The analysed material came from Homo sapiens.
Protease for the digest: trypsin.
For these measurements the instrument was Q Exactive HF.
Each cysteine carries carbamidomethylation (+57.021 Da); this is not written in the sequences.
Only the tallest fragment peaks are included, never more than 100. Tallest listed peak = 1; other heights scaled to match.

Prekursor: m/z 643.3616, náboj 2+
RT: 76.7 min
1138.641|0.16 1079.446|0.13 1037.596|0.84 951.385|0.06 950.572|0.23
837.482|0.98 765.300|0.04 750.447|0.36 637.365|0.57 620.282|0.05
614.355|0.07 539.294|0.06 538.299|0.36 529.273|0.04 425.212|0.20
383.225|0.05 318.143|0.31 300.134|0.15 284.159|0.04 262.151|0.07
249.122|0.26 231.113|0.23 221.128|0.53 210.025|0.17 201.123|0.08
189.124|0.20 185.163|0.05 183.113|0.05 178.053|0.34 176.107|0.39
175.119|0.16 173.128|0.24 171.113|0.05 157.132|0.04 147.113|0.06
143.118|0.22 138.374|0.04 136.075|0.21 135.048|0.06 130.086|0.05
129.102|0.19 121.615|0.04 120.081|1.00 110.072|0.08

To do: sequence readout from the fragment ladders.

With m/z 643.3616 and charge 2+, the precursor has a neutral mass of 1284.709 Da.

y series (read from the C-terminus; start 19.018, water plus a proton):
y1 175.119: +156.101 = R
y2 262.151: +87.032 = S
y3 425.212: +163.061 = Y
y4 538.299: +113.087 = L/I
y5 637.365: +99.066 = V
y6 750.447: +113.082 = L/I
y7 837.482: +87.035 = S
y8 950.572: +113.090 = L/I
y9 1037.596: +87.024 = S
y10 1138.641: +101.045 = T
Between the last y ion and the whole peptide (MH+): 147.07 = F

Record: peptide FTSLSLVLYSR, matched; mass 1284.708 Da, calculated. The masses do not tell L from I, so that choice is not read from the ladders.

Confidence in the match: near certain
Interpreted peaks:
120.081  immonium F
136.075  immonium Y
173.128  int. SL-28
175.119  y1
183.113  int. SL-18
201.123  int. SL
221.128  a2
231.113  b2-18
249.122  b2
262.151  y2
318.143  b3-18
425.212  y3
538.299  y4
637.365  y5
750.447  y6
837.482  y7
950.572  y8
1037.596  y9
1138.641  y10